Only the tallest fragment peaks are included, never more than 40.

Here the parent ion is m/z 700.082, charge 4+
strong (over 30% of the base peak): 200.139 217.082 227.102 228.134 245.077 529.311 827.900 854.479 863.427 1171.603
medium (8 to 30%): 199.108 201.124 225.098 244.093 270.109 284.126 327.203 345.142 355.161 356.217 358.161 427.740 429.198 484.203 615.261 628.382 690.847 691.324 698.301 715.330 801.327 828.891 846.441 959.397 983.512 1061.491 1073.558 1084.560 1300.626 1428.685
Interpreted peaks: {"y15++": 827.90, "y7": 854.48, "b2": 245.08, "y4": 529.31, "a2": 217.08, "int(NI)": 228.13, "int(NI-CO)": 200.14, "int(PE)": 227.10, "y10": 1171.60, "y16++": 863.43, "b3": 358.16, "int(PE-CO)": 199.11, "int(PEGAE)": 484.20, "y7++": 427.74, "int(TEN)": 345.14, "int(EN)": 244.09, "int(PEG)": 284.13, "y5": 628.38, "y13": 1428.69, "y11": 1300.63, "y8": 983.51, "b7-H2O": 698.30, "int(APEG)": 355.16, "b6": 615.26, "b9": 959.40, "y9": 1084.56, "b4": 429.20}
Putative peptide: DELAGETENIAPEGAESTEPEVPREK
Reliability: 99%
Share of listed intensity explained: 80%; Bonds covered: 15 of 25; Protein match: Hyaluronan/mRNA-binding protein domain-containing protein (vig-1, H2KYR1); Protein positions: 210-235; Precursor neutral mass: 2796.299 Da; Order not shown by the fragments: D1-E2, G5-E6, T7-N9, P12-E13, G14-A15, P20-E21, P23-K26

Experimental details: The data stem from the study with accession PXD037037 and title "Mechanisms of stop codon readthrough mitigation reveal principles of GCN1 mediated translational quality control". The study's record names Caenorhabditis elegans and Homo sapiens. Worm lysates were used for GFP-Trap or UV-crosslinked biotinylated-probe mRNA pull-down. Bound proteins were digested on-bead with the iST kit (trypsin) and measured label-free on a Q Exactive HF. Peptides were generated by digestion with trypsin. Spectra were recorded on Q Exactive HF using HCD fragmentation.